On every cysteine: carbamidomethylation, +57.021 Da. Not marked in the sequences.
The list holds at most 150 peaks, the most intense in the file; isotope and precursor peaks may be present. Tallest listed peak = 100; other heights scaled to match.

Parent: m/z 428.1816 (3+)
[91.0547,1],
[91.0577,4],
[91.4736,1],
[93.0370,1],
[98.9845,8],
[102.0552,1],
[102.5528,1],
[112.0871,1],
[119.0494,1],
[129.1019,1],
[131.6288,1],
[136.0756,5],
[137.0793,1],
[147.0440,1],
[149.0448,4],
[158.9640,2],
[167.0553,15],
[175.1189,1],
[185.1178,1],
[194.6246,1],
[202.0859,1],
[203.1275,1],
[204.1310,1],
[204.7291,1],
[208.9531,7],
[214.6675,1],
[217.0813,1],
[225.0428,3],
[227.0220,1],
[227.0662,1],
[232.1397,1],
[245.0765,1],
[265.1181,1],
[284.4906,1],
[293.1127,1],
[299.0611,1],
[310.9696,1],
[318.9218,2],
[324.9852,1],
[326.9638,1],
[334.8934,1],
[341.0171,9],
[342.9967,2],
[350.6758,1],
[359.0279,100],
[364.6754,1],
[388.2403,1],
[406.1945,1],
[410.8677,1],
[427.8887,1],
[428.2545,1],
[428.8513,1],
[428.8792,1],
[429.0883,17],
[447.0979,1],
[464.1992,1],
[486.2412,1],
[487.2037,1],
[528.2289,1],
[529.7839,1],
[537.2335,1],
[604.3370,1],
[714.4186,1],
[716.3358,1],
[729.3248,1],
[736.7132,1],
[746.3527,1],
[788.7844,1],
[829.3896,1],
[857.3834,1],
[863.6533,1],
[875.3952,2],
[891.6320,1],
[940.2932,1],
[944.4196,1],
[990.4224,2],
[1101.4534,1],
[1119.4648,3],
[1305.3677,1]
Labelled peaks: 175.12: y1 +R; 388.24: y3 +GR; 194.62: y3 2+; 746.35: y7; 875.40: y8 +E; 990.42: y9 +D; 1119.46: y10 +E; 293.11: b2 +YE; 486.24: y4-NH3; 729.32: y7-NH3; 364.68: y7-H2O 2+; 857.38: y8-H2O; 487.20: y9-NH3 2+; 1101.45: y10-H2O; 265.12: a2; 102.06: imm E; 112.09: imm R-NH3; 136.08: imm Y; 137.08: imm Y iso1
Assignment: YEDES(fo)GADGRR (speculative, 35%)

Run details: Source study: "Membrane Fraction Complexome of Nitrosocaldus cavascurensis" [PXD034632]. Taxonomy: Candidatus Nitrosocaldus cavascurensis. The study investigates the subunit composition of the archaeal ammonia monooxygenase (AMO) complex using blue-native PAGE complexome profiling of membrane protein complexes. This dataset covers the thermophilic ammonia-oxidizing archaeon Nitrosocaldus cavascurensis, grown as a bioreactor batch culture; selected gel bands from one membrane preparation were analysed by mass spectrometry. The sample: material: cell membrane fraction; medium: freshwater medium with 1 mM ammonium chloride and 1 mM pyruvate; setting: bioreactor batch culture at 68 °C, pH 7.0; extract: n-dodecyl-beta-D-maltoside solubilized membrane proteins, blue-native PAGE gel bands. Cleavage enzyme: trypsin. Which instrument? Q Exactive HF. Fragment m/z values are singly charged equivalents where a charge could be assigned, and as recorded otherwise.